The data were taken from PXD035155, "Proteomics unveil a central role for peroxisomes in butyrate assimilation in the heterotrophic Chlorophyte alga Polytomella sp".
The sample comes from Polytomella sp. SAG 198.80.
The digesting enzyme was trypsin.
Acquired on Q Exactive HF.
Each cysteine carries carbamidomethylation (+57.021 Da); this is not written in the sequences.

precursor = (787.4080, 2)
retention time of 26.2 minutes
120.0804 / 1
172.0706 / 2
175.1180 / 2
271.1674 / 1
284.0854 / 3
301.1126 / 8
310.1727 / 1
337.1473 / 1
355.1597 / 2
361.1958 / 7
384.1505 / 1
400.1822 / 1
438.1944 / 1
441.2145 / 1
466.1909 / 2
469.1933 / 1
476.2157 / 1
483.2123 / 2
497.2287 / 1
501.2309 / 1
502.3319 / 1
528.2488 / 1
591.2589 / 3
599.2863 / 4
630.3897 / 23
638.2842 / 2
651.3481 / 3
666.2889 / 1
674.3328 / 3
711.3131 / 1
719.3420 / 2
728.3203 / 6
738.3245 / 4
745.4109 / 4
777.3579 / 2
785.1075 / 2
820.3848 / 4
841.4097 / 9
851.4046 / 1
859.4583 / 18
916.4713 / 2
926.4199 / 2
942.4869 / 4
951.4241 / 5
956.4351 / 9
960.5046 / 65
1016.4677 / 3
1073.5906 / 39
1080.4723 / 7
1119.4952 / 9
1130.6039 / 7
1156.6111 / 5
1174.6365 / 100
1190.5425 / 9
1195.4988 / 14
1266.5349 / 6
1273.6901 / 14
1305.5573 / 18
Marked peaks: y1 (175.1180), y4 (502.3319), y6 (630.3897), y7 (745.4109), y8 (859.4583), y9 (960.5046), y10 (1073.5906), y11 (1174.6365), b2 (172.0706), b3 (301.1126), b4 (400.1822), b5 (501.2309), y9-H2O (942.4869), b3-NH3 (284.0854), b5-H2O (483.2123), b9-H2O (926.4199)
Candidates:
1) GNEVTITNDGATILR (99%)
Chemical formula: C65H112N20O25; Mass error: -5.9 ppm; Backbone bonds with an ion: 10 of 14; Protein match: CCT-beta (PPAR00522_LOCUS9450, A0A7S0UYV1); Neutral mass: 1572.801 Da; Order not fixed by the main ion series: G1-N2, G10-A11, T12-L14